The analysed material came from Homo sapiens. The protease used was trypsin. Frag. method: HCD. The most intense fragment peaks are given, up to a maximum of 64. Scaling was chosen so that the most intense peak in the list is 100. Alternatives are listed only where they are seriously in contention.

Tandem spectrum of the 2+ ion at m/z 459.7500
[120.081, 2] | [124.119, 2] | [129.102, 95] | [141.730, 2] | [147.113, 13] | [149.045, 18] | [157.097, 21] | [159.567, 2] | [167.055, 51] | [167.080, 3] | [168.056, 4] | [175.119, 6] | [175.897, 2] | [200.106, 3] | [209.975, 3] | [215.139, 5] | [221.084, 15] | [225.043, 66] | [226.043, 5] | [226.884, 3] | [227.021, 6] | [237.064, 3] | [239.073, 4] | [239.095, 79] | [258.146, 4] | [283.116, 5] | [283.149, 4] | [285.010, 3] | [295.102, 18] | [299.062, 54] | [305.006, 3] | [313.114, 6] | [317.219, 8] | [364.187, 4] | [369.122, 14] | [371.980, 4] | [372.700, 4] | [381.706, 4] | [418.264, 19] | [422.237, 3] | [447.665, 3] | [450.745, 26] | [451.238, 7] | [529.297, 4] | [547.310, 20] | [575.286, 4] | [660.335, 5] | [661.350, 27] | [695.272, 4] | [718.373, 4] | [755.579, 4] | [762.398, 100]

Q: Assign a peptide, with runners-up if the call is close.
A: GVTNQ[Deamidated]TGLK (high, 98%)

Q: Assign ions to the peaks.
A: 762.398 is y7, 129.102 is a2, 661.350 is y6, 450.745 is p-H2O++, 157.097 is b2, 547.310 is y5, 418.264 is y4, 147.113 is y1, 317.219 is y3, 451.238 is p-NH3++, 529.297 is y5-H2O, 258.146 is b3, 372.700 is y7-H2O++, 381.706 is y7++, 422.237 is y8-H2O++

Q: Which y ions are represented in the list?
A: y1, y3, y4, y5, y6 and y7.

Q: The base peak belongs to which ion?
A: The peak at m/z 762.398 comes from y7, that is, the last 7 residues (TNQTGLK), charge 1+.

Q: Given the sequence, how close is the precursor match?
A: We calculate m/z 459.7482, so the error is +4.0 ppm.

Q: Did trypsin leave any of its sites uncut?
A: It has none.